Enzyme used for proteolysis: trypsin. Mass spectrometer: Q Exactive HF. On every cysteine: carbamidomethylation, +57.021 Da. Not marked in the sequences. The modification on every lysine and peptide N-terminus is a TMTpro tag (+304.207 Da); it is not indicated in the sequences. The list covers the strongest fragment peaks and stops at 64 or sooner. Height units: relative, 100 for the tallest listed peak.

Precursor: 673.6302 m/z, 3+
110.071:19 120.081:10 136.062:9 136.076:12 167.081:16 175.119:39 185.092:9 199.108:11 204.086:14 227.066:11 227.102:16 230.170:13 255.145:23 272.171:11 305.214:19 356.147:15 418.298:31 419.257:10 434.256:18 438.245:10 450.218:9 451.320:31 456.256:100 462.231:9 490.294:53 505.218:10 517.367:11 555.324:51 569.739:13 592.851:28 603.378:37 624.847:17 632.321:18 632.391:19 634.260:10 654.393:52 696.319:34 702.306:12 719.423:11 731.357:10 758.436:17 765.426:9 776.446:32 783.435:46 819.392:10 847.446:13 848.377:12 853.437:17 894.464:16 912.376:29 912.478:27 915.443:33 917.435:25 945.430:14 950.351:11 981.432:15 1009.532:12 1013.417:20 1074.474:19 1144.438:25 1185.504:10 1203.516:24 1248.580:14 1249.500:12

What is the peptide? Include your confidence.
1) EM(+15.99)DM(+15.99)S(+79.97)PEEVVPSPR (almost certain)

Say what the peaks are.
175.119: y1, 255.145: y2-NH3, 272.171: y2, 305.214: intact tag, 356.147: internal PEE, 434.256: b1, 438.245: y4-H2O, 456.256: y4, 555.324: y5, 632.321: b3-CH4SO, 654.393: y6, 696.319: b3, 765.426: y7-H2O, 783.435: y7, 894.464: y8-H2O, 912.376: b5-H3PO4, 912.478: y8, 1009.532: y9

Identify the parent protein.
E3 ubiquitin-protein ligase TRIM32 (Trim32, Q66H79), residues 326 to 339.